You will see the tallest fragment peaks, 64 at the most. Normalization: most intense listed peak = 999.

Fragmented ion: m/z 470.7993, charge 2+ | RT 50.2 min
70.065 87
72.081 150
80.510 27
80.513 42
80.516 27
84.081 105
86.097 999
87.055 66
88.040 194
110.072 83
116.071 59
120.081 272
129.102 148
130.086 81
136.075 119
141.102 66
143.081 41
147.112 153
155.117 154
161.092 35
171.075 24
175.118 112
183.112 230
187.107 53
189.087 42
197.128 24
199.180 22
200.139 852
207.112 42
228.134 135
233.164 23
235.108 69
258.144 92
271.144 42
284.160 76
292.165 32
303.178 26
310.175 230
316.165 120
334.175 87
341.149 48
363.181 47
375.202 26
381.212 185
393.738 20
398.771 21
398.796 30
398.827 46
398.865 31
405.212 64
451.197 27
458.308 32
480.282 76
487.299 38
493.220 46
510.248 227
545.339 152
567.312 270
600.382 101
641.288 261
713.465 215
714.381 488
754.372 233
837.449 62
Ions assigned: imm(L/I) 86.097; a1 87.055; y1 175.118; a2 200.139; b2 228.134; y2 303.178; y4 487.299; y5 600.382; y6 713.465
Putative IDs: {"NIILALQR": "confident, 98%"}
Modifications: none
Error: -2.7 ppm
Explained intensity: 32%
Backbone bonds with an ion: 5 of 7
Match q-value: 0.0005
Source protein: ER membrane protein complex subunit 1 (A0A3Q0KBM3)
Residues: 1004-1011
Neutral mass: 939.584 Da
Stretches of unproven order: N1-I2, A5-L6
Looks chimeric with: NLFSVAYK (2+), giving y1 147.112; y2 310.175; b3 375.202; y3 381.212; y4 480.282; y5 567.312; y6 714.381

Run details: Species sampled: Schistosoma mansoni. Experimental condition: material: esophageal fragment of adult worm; time: adult, 45 days after mouse infection. Protease: trypsin. The spectra were recorded on Q Exactive HF.